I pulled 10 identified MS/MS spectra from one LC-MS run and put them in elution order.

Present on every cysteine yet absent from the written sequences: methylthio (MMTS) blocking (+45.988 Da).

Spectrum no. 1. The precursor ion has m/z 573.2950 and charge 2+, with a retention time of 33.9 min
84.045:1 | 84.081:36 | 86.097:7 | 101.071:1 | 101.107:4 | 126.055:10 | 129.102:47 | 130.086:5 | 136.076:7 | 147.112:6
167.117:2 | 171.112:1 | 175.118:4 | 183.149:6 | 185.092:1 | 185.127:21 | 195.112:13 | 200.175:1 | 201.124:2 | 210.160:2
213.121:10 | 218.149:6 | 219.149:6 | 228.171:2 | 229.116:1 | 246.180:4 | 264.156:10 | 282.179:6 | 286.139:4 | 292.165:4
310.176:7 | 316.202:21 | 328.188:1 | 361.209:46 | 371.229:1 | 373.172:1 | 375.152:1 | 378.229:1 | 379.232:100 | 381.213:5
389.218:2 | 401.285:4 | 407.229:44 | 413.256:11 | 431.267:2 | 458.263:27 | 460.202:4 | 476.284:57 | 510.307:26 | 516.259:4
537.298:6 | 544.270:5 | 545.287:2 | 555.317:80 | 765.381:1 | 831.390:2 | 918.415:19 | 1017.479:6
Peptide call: KVSSAEYYAK
Probability correct: 0.90
Not ruled out: nothing close
Mass error: -0.9 ppm
Explained intensity: 22%
Taxon: Saccharomyces cerevisiae
Stretches of unproven order: S4-E6
Peak identities: 147.112 y1, 218.149 y2, 381.213 y3, 544.270 y4, 831.390 y7, 918.415 y8, 1017.479 y9, 228.171 b2, 765.381 b7, 129.102 y1-H2O, 130.086 y1-NH3, 201.124 y2-NH3, 210.160 b2-H2O, 101.107 a1, 200.175 a2, 84.045 imm E-H2O, 84.081 imm K-NH3, 136.076 imm Y

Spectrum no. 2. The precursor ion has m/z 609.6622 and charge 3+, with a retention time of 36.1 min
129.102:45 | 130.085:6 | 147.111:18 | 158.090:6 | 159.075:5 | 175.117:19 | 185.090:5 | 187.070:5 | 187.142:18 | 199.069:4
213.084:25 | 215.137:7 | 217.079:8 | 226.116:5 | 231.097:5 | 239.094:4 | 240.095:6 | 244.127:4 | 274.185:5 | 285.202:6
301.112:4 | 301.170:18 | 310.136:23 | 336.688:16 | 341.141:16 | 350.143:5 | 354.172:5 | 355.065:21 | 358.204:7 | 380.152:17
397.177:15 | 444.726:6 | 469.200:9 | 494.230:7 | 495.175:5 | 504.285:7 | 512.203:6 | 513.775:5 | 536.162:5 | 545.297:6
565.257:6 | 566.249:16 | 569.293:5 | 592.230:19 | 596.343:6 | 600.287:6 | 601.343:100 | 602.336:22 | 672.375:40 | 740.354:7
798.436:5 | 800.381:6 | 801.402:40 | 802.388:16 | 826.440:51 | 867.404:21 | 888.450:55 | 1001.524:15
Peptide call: KRPVDTEISEAPSNKR
Probability correct: 0.99
Not ruled out: nothing close
Mass error: +0.1 ppm
Explained intensity: 53%
Taxon: Saccharomyces cerevisiae
Stretches of unproven order: K1-R2, P3-D5, T6-E7, S13-K15
Peak identities: 175.117 y1, 504.285 y4, 601.343 y5, 301.170 y5++, 672.375 y6, 336.688 y6++, 801.402 y7, 888.450 y8, 444.726 y8++, 1001.524 y9, 285.202 b2, 596.343 b5, 826.440 b7, 513.775 b9++, 158.090 y1-NH3, 569.293 b10-H2O++, 798.436 a7, 185.090 int PS, 199.069 int DT-H2O, 213.084 int TE-H2O, 217.079 int DT, 231.097 int TE

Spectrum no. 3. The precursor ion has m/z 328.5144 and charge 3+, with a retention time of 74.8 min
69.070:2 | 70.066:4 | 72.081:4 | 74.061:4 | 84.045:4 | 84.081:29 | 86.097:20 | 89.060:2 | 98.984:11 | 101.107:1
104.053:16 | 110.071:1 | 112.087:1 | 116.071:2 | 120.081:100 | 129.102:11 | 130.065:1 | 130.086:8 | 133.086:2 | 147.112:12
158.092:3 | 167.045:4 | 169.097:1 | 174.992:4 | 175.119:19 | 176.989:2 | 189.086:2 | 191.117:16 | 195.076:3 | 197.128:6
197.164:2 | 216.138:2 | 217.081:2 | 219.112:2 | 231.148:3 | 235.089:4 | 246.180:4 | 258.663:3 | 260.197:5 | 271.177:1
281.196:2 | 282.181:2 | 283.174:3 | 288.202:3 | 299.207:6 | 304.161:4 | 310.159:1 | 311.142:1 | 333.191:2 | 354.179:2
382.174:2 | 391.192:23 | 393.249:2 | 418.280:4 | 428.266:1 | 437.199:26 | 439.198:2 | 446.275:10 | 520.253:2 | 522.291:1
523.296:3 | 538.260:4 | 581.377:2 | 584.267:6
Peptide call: KGLFFSER
Probability correct: 0.99
Not ruled out: nothing close
Mass error: -2.3 ppm
Explained intensity: 55%
Taxon: Saccharomyces cerevisiae
Stretches of unproven order: K1-L3
Peak identities: 175.119 y1, 304.161 y2, 391.192 y3, 538.260 y4, 299.207 b3, 446.275 b4, 158.092 y1-NH3, 520.253 y4-H2O, 169.097 b2-NH3, 281.196 b3-H2O, 282.181 b3-NH3, 428.266 b4-H2O, 101.107 a1, 418.280 a4, 189.086 int SE-CO, 217.081 int SE, 382.174 int FFS, 84.045 imm E-H2O, 84.081 imm K-NH3, 86.097 imm L/I, 112.087 imm R-NH3, 120.081 imm F

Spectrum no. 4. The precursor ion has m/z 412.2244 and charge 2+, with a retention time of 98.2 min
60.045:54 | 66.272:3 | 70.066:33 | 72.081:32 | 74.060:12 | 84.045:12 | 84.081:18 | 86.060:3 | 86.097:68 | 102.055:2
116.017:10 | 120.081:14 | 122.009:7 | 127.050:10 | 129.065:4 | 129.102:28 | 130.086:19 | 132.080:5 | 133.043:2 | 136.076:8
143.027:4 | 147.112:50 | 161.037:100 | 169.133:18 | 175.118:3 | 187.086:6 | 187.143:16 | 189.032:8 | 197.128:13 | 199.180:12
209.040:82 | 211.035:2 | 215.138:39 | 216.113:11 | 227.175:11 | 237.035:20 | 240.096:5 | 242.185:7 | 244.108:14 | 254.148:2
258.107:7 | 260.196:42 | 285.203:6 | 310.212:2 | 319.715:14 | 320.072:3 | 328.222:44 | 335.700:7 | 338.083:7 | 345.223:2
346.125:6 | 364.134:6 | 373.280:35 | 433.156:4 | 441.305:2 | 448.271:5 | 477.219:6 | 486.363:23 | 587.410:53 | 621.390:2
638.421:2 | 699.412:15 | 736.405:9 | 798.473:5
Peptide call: SCTILIK
Probability correct: 0.99
Not ruled out: nothing close
Mass error: -0.1 ppm
Explained intensity: 65%
Taxon: Saccharomyces cerevisiae
Stretches of unproven order: none
Peak identities: 147.112 y1, 260.196 y2, 373.280 y3, 486.363 y4, 587.410 y5, 736.405 y6, 237.035 b2, 338.083 b3, 129.102 y1-H2O, 130.086 y1-NH3, 242.185 y2-H2O, 285.203 y5-H2O++, 320.072 b3-H2O, 433.156 b4-H2O, 60.045 a1, 209.040 a2, 187.143 int TI-CO, 197.128 int TI-H2O, 199.180 int IL-CO, 215.138 int TI, 227.175 int IL, 310.212 int TIL-H2O, 328.222 int TIL, 346.125 int CTI-H2O, 364.134 int CTI, 441.305 int TILI, 477.219 int CTIL, 74.060 imm T, 84.081 imm K-NH3, 86.097 imm L/I

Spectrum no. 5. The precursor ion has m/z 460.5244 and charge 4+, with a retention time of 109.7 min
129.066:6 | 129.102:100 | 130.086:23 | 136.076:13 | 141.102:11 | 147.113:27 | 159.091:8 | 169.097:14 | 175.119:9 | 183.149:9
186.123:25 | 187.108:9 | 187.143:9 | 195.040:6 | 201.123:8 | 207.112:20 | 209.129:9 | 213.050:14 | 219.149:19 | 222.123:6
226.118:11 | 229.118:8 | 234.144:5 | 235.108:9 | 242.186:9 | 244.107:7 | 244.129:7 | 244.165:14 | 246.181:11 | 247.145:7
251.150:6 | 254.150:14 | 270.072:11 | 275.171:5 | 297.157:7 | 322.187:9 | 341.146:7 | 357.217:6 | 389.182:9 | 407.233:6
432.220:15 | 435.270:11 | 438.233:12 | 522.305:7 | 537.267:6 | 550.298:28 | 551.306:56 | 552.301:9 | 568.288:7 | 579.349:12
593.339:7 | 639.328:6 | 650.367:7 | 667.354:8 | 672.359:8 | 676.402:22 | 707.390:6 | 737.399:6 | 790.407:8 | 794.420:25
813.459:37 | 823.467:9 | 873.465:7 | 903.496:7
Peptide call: LKIDVTDKIPHSFVVK
Probability correct: 0.90
Not ruled out: nothing close
Mass error: +1.0 ppm
Explained intensity: 27%
Taxon: Saccharomyces cerevisiae
Stretches of unproven order: L1-K2, I3-I9, P10-H11, S12-V14
Peak identities: 147.113 y1, 246.181 y2, 579.349 y5, 813.459 y7, 407.233 y7++, 242.186 b2, 129.102 y1-H2O, 130.086 y1-NH3

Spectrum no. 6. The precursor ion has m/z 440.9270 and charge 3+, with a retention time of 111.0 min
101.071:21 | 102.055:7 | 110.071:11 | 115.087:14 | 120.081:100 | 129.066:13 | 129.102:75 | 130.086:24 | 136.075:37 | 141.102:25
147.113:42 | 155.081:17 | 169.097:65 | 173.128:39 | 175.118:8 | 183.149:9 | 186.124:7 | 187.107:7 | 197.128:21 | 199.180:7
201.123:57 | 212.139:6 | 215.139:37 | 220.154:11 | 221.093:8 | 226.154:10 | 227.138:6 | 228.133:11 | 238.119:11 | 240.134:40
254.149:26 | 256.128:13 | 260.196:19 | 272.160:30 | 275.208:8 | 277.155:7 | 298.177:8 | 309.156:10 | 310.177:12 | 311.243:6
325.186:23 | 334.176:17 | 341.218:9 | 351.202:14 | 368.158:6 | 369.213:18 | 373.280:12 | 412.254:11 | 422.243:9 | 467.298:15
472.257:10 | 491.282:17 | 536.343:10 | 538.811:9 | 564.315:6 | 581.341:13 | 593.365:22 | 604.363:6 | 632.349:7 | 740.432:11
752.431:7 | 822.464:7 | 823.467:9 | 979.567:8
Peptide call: GAKPINFGYLIK
Probability correct: 0.99
Not ruled out: nothing close
Mass error: -0.7 ppm
Explained intensity: 50%
Taxon: Saccharomyces cerevisiae
Stretches of unproven order: G1-A2, K3-I5
Peak identities: 147.113 y1, 260.196 y2, 373.280 y3, 536.343 y4, 593.365 y5, 740.432 y6, 129.066 b2, 467.298 b5, 581.341 b6, 129.102 y1-H2O, 130.086 y1-NH3, 240.134 b3-NH3, 120.081 b3-H2O++, 169.097 b4-NH3++, 564.315 b6-NH3, 101.071 a2, 325.186 int PIN, 334.176 int GYL, 368.158 int FGY, 472.257 int PINF, 136.075 imm Y

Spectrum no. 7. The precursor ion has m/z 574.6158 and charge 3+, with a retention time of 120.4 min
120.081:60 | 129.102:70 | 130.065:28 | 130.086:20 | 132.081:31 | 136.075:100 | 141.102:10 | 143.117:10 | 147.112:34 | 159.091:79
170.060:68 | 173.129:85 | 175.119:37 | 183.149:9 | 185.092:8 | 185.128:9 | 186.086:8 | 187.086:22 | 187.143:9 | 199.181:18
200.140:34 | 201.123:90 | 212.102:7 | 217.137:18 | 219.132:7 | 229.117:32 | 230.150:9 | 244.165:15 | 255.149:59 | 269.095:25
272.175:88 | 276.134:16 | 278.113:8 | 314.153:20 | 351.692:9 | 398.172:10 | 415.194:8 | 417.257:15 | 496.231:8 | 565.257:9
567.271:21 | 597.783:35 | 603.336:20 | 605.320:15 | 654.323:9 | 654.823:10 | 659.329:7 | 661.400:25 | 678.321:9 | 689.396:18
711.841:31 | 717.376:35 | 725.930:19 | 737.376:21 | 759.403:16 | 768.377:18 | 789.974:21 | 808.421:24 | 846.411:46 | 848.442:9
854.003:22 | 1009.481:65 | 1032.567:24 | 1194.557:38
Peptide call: WIDIGQYENWNKR
Probability correct: 0.99
Not ruled out: nothing close
Mass error: -3.8 ppm
Explained intensity: 36%
Taxon: Saccharomyces cerevisiae
Stretches of unproven order: G5-Q6, N11-K12
Peak identities: 175.119 y1, 417.257 y3, 603.336 y4, 717.376 y5, 846.411 y6, 1009.481 y7, 1194.557 y9, 597.783 y9++, 654.323 y10++, 711.841 y11++, 768.377 y12++, 415.194 b3, 496.231 y7-H2O++, 272.175 a2, 136.075 imm Y, 159.091 imm W, 654.823 y10++ 13C

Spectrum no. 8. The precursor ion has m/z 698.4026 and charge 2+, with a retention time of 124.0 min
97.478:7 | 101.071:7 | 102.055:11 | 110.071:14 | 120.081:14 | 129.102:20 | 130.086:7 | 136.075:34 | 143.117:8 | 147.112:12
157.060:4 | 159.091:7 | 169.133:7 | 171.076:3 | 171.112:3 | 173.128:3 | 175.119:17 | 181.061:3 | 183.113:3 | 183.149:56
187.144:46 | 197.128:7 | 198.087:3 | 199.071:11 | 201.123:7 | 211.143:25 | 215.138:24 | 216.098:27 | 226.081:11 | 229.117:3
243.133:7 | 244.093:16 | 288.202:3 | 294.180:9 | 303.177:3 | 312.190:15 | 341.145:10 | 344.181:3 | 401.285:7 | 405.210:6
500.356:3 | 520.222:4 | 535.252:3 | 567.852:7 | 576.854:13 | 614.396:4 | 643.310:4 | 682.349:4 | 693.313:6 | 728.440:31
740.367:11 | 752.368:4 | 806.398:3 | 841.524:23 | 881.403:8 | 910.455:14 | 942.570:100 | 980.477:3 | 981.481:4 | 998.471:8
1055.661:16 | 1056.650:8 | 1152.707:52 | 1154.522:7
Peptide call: NEPITINNVLLR
Probability correct: 0.99
Not ruled out: nothing close
Mass error: +1.8 ppm
Explained intensity: 65%
Taxon: Saccharomyces cerevisiae
Stretches of unproven order: N1-E2
Peak identities: 175.119 y1, 288.202 y2, 401.285 y3, 500.356 y4, 614.396 y5, 728.440 y6, 841.524 y7, 942.570 y8, 1055.661 y9, 1152.707 y10, 576.854 y10++, 244.093 b2, 341.145 b3, 567.852 y10-H2O++, 226.081 b2-H2O, 216.098 a2, 183.149 int PI-CO, 187.144 int IT-CO, 197.128 int IT-H2O, 211.143 int PI, 215.138 int IT, 294.180 int PIT-H2O, 312.190 int PIT, 102.055 imm E

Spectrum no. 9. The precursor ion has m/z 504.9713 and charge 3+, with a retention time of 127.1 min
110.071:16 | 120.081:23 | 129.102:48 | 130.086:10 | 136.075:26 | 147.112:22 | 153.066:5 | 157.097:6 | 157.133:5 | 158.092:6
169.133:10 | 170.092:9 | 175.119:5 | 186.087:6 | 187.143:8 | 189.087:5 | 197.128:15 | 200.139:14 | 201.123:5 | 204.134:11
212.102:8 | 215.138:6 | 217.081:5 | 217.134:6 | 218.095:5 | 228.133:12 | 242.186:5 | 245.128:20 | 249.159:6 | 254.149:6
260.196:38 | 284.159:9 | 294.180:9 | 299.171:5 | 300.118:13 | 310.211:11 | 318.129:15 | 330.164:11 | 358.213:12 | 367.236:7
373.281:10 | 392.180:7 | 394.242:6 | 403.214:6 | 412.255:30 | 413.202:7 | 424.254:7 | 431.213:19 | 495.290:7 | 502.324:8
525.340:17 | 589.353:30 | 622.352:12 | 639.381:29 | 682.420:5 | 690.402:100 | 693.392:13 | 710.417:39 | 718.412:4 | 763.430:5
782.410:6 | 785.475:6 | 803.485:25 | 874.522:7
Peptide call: KSPVINALTSEILK
Probability correct: 0.99
Not ruled out: nothing close
Mass error: -0.1 ppm
Explained intensity: 75%
Taxon: Saccharomyces cerevisiae
Stretches of unproven order: K1-P3
Peak identities: 147.112 y1, 260.196 y2, 373.281 y3, 187.143 y3++, 502.324 y4, 589.353 y5, 690.402 y6, 803.485 y7, 874.522 y8, 157.097 b3++, 412.255 b4, 525.340 b5, 639.381 b6, 710.417 b7, 129.102 y1-H2O, 130.086 y1-NH3, 242.186 y2-H2O, 785.475 y7-H2O, 394.242 b4-H2O, 622.352 b6-NH3, 693.392 b7-NH3, 682.420 a7, 158.092 int NA-CO, 169.133 int PV-CO, 186.087 int NA, 189.087 int TS, 197.128 int PV, 200.139 int IN-CO, 215.138 int LT, 217.081 int SE, 228.133 int IN, 284.159 int SPV, 299.171 int INA, 300.118 int TSE-H2O, 310.211 int PVI, 318.129 int TSE, 330.164 int SEI, 424.254 int PVIN, 431.213 int LTSE, 495.290 int PVINA

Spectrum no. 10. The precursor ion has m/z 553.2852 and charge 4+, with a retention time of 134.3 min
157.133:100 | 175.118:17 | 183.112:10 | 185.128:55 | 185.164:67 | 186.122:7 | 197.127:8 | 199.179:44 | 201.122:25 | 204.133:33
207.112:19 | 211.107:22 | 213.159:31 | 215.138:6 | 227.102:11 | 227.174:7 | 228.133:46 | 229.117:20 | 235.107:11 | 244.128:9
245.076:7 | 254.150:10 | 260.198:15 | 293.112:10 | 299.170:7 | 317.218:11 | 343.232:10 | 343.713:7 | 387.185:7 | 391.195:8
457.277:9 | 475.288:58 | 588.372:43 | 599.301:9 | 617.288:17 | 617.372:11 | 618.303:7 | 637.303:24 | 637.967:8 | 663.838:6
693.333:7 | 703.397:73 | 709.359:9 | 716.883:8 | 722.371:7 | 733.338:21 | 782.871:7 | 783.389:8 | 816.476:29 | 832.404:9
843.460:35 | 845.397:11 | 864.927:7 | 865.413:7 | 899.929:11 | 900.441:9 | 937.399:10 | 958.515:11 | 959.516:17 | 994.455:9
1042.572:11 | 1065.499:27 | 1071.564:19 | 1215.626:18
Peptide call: ALVQAYEELKKDECGNLLK
Probability correct: 0.90
Not ruled out: nothing close
Mass error: -0.3 ppm
Explained intensity: 20%
Taxon: Saccharomyces cerevisiae
Stretches of unproven order: A1-L2, V3-Q4, A5-Y6, E7-K10, D12-E13, C14-L17, L18-K19
Peak identities: 260.198 y2, 693.333 y6, 937.399 y8, 1065.499 y9, 782.871 y13++, 899.929 y15++, 185.128 b2, 709.359 y12-H2O++, 157.133 a2

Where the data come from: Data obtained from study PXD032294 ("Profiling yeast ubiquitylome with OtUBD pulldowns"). Biological source: Saccharomyces cerevisiae. Recorded for this sample: material: whole cell lysate, affinity pulldown eluate; medium: YPD; time: mid-exponential phase. Proteins were cut into peptides with trypsin. Acquisition instrument: Q Exactive.